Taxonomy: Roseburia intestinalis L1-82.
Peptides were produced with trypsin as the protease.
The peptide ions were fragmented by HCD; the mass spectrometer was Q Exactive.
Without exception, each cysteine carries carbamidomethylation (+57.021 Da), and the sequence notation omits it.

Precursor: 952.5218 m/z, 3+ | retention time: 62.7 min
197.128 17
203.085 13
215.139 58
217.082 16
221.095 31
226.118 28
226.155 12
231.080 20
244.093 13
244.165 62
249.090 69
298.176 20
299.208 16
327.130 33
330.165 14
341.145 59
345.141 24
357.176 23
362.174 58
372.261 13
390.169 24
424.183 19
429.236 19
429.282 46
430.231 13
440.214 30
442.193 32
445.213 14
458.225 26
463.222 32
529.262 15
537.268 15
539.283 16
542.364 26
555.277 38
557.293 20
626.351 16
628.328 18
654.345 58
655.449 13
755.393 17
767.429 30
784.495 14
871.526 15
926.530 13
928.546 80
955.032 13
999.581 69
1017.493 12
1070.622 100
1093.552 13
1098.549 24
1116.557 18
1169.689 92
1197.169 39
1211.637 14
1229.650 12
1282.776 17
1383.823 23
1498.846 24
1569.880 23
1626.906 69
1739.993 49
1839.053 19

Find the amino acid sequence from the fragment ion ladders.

Neutral mass 2854.544 Da (precursor m/z 952.5218, 3+).

y ladder (C-terminus first), start = water + proton (19.018):
y2 244.165: +225.147 = tentatively K + P, order unknown
y3 372.261: +128.096 = K
y4 429.282: +57.021 = G
y5 542.364: +113.082 = L/I
y6 655.449: +113.085 = L/I
y7 784.495: +129.046 = E
y8 871.526: +87.031 = S
y9 928.546: +57.020 = G
y10 999.581: +71.035 = A
y11 1070.622: +71.041 = A
y12 1169.689: +99.067 = V
y13 1282.776: +113.087 = L/I
y14 1383.823: +101.047 = T
y15 1498.846: +115.023 = D
y16 1569.880: +71.034 = A
y17 1626.906: +57.026 = G
y18 1739.993: +113.087 = L/I
y19 1839.053: +99.060 = V
Final y -> MH+: 1016.50 = a gap of unknown composition

b series read N-terminus first; origin at a proton (1.007):
b2 215.139: +214.132 = tentatively L/I + T, order unknown
b3 362.174: +147.035 = M(+15.99)
b4 463.222: +101.048 = T
b? 1017.493: +554.271 = a gap of unknown composition
b? 1116.557: +99.064 = V
b? 1229.650: +113.093 = L/I

The steps fix <214.132>M[Oxidation]T<554.271>VLGADTLVAAGSELLGK<225.147>, where a mass stands for residues that they leave open. Leu and Ile weigh the same, so both are written L.

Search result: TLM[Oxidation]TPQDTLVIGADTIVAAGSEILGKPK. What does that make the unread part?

The gap of 214.132 is TL, calculated 214.132.
The gap of 554.271 is PQDTL, calculated 554.270.
The gap of 225.147 is PK, calculated 225.148.
Whole peptide: calculated 2854.536 Da, measured 2854.544.

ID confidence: almost certain, 99%
Labelled peaks: y2 at 244.17 | y3 at 372.26 | y4 at 429.28 | y5 at 542.36 | y6 at 655.45 | y7 at 784.50 | y8 at 871.53 | y9 at 928.55 | y10 at 999.58 | y11 at 1070.62 | y12 at 1169.69 | y13 at 1282.78 | y14 at 1383.82 | y15 at 1498.85 | y16 at 1569.88 | y17 at 1626.91 | y18 at 1739.99 | y19 at 1839.05 | y24++ at 1197.17 | b2 at 215.14 | b3 at 362.17 | b4 at 463.22 | b9 at 1017.49 | b10 at 1116.56 | b11 at 1229.65 | y2-H2O at 226.16 | b2-H2O at 197.13 | b3-CH4SO at 298.18 | b4-H2O at 445.21 | b10-H2O at 1098.55 | b11-H2O at 1211.64 | int. DT at 217.08 | int. M[Oxidation]T-CO at 221.10 | int. PQ at 226.12 | int. M[Oxidation]T-H2O at 231.08 | int. QD at 244.09 | int. M[Oxidation]T at 249.09 | int. LGK at 299.21 | int. QDT-H2O at 327.13 | int. DTL at 330.17 | int. PQD at 341.15 | int. QDT at 345.14 | int. IGAD at 357.18 | int. DTLV at 429.24 | int. TPQD at 442.19 | int. QDTL at 458.23 | int. PQDTL at 555.28 | int. PQDTLV at 654.35